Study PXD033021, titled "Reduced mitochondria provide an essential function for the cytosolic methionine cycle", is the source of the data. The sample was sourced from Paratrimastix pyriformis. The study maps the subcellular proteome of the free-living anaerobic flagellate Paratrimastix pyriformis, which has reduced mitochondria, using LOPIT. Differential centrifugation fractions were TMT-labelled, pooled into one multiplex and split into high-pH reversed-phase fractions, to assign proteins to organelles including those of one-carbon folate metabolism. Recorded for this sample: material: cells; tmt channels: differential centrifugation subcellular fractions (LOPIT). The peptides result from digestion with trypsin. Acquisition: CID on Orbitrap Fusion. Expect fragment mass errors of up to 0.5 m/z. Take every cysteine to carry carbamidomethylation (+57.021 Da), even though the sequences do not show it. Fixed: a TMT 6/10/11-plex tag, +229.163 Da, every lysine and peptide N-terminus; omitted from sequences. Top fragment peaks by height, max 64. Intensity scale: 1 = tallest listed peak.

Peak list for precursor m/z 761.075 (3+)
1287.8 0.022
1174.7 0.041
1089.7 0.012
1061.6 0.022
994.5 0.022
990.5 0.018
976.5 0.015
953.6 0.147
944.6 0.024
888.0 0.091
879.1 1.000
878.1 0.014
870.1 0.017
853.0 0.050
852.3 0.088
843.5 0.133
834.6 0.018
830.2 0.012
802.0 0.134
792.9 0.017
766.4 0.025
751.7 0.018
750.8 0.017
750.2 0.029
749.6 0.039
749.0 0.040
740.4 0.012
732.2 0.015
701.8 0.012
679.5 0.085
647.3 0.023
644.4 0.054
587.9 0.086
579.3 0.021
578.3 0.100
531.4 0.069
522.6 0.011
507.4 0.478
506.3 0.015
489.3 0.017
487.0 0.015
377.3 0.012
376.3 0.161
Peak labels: 376.3 -> y1 +K, 507.4 -> y2 +M, 578.3 -> y3 +A, 679.5 -> y4 +T, 994.5 -> y7 +DEA, 647.3 -> b5, 1061.6 -> b9, 1174.7 -> b10 +I, 587.9 -> b10^2+, 1287.8 -> b11 +L, 644.4 -> b11^2+, 766.4 -> b13^2+ +DE, 802.0 -> b14^2+ +A, 852.3 -> b15^2+ +T, 888.0 -> b16^2+ +A, 953.6 -> b17^2+ +M, 843.5 -> b15-H2O^2+, 879.1 -> b16-H2O^2+, 944.6 -> b17-H2O^2+, 377.3 -> y1 isotope, 579.3 -> y3 isotope
Proposed peptide: SSSGVNTQAILDEATAMK (very strong)
PTMs: only the fixed ones; Theoretical neutral mass: 2280.2037 Da; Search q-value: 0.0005; Protein: E3 ubiquitin-protein ligase HERC2 (PAPYR_6903, A0ABQ8UH86); Protein positions: 2782-2799; Taxon: Paratrimastix pyriformis; Precursor neutral mass: 2280.203 Da